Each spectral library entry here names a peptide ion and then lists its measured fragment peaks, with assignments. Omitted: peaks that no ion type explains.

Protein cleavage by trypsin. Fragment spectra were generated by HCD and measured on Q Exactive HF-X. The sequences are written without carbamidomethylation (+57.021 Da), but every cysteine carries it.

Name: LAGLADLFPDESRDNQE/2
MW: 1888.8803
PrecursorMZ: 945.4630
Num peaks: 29
120.083 2 imm(F)
157.136 3 a2
185.131 6 b2
242.153 25 b3
300.160 4 internal-LAD
313.191 9 internal-AGLA
327.243 14 a4
355.238 6 b4
357.181 7 internal-GLAD
398.282 6 a5
426.277 3 b5
513.309 4 a6
523.296 9 b6-18
541.305 14 b6
626.397 5 a7
636.382 2 b7-18
654.391 8 b7
748.333 6 y6
773.467 2 a8
783.456 2 b8-18
801.467 5 b8
877.377 8 y7
992.398 3 y8
1072.430 5 y9-17
1089.458 100 y9
1236.529 36 y10
1349.615 11 y11
1464.643 13 y12
1535.679 11 y13
Reliability: secure, 99%